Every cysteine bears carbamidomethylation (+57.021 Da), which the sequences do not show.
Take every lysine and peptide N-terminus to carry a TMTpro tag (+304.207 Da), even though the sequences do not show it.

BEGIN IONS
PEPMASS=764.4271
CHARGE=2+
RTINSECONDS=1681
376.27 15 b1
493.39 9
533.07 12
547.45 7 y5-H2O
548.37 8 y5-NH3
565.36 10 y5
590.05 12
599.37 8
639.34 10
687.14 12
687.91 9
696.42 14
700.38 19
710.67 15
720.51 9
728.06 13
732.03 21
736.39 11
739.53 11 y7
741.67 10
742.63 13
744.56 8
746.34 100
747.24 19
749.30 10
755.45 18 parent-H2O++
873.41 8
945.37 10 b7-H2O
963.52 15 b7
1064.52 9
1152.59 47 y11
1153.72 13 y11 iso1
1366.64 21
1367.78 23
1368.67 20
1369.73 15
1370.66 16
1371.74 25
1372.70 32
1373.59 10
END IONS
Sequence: APQTSSSPPPVR
How sure: probable
Alternative assignments: none
PTMs: only the fixed ones
Precursor mass error: +1.2 ppm
Intensity explained: 23%
From protein: Serine/arginine repetitive matrix protein 1 (SRRM1, Q8IYB3)
Residues: 690-701
Taxon: Homo sapiens
Measured neutral mass: 1526.840 Da
Order taken from the database: P2-S5, P8-R12

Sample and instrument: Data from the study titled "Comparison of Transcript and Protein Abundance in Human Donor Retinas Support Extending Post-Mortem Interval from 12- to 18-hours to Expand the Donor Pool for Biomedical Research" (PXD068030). The sample was sourced from Homo sapiens. Recorded for this sample: material: retina (macular punch inferior to fovea); mixed in multiplex: post-mortem interval 12 h and 18 h, 7 donors; fraction: high pH fraction 17% acetonitrile. The sample was digested using trypsin. Recorded with CID fragmentation (instrument: Orbitrap Eclipse). Low-resolution MS/MS; allow 0.5 m/z on fragment masses.